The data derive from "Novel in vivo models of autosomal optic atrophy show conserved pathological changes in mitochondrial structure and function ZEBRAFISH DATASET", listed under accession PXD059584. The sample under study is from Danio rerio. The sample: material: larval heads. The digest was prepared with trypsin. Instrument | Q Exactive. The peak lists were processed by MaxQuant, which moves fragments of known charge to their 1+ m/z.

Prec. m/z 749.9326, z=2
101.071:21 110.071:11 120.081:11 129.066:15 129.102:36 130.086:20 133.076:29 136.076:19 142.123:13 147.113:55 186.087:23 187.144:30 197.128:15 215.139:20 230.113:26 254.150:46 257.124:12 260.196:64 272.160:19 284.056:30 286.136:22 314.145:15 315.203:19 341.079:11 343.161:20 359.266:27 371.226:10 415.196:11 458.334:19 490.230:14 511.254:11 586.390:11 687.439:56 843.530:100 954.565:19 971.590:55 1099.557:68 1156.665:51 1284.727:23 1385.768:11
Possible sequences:
1. LTGAGQQGVTQVVLK (99%)
Theoretical neutral mass: 1497.8515 Da | Mass error: -0.6 ppm | Cleavages seen: 12 of 14 | Protein's organism: Danio rerio | Observed mass: 1497.851 Da
Matched peaks: imm. Q = 101.07, int GA = 129.07, y1-H2O = 129.10, y1-NH3 = 130.09, y1 = 147.11, int GQ = 186.09, a2 = 187.14, b2-H2O = 197.13, b2 = 215.14, int TQ = 230.11, b3-H2O = 254.15, int QQ = 257.12, y2 = 260.20, b3 = 272.16, int GQQ = 314.15, y3 = 359.27, y4 = 458.33, b6-NH3 = 511.25, y5 = 586.39, y6 = 687.44, y8 = 843.53, y9-NH3 = 954.57, y9 = 971.59, y11 = 1156.67, y13 = 1284.73, y14 = 1385.77